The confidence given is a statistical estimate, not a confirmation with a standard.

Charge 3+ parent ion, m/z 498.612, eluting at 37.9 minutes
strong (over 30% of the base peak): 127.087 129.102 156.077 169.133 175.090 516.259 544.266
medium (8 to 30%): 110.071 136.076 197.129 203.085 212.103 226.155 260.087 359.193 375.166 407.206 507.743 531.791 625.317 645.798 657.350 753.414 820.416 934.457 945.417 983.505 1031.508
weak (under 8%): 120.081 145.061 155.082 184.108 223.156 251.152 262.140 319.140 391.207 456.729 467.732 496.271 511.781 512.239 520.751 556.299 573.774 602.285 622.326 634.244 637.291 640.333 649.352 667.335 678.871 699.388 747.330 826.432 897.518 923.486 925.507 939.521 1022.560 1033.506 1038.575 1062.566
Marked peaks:
y2 +KD 262.140
y3 +P 359.193
y9 983.505
y10++ +K 556.299
y12++ +SV 649.352
b2 +PV 197.129
b9 923.486
b10 +V 1022.560
b10++ 511.781
a2 169.133
Peptide matches: {"PVSVKPGEEVIPKD": "90%"}
Formula: C67H112N16O22 | Backbone bonds with an ion: 7 of 13 | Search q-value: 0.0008 | Order not fixed by the main ion series: P1-V2, S3-V4, P6-E9, K13-D14
Likely co-fragmented peptide: AMSGDPNYLHRMT, 3+, precursor 498.23. Ions: b2 203.085, y3 407.206, y4 544.266, y5 657.350, y6 820.416, y7 934.457, y8 1031.508

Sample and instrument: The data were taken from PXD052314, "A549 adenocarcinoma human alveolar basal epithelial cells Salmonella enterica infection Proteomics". Organisms in this study: Escherichia coli and Homo sapiens. Sample conditions: strain: A549; material: cells. No protease step here; the peptides were measured undigested. Mass spectrometer: Orbitrap Exploris 480. Fragmentation method: HCD.